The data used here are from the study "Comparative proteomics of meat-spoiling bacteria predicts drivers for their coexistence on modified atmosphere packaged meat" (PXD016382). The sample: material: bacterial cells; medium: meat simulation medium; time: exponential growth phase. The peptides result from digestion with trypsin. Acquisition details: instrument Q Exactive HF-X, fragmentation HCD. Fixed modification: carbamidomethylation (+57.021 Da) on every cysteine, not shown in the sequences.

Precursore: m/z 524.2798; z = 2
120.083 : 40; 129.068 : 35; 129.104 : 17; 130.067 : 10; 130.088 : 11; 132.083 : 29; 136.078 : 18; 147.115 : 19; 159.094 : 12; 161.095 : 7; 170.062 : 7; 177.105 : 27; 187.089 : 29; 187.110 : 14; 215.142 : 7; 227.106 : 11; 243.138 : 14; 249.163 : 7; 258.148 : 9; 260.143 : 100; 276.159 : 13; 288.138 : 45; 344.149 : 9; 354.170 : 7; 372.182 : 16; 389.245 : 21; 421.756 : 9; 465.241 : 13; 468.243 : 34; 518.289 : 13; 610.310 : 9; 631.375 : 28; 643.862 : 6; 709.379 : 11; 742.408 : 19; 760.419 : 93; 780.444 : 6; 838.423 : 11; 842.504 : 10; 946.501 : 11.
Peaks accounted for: 147.115 (y1); 276.159 (y2); 389.245 (y3); 518.289 (y4); 631.375 (y5); 760.419 (y6); 946.501 (y7); 288.138 (b2); 129.104 (y1-18); 130.088 (y1-17); 258.148 (y2-18); 742.408 (y6-18); 465.241 (y7-17^2+); 260.143 (a2); 215.142 (int. EL-28); 243.138 (int. EL); 354.170 (int. ELE-18); 372.182 (int. ELE); 159.094 (Imm-W)
First choice: TWELELEK
ID confidence: 99%
Alternative assignments: none
Modified residues: none | Molecular formula: C48H74N10O16 | Calculated mass: 1046.5284 Da | Precursor error: +15.9 ppm | Explained intensity: 58% | Bonds covered: 7 of 7 | Precursor neutral mass: 1046.545 Da | Residues whose order the peaks leave open: none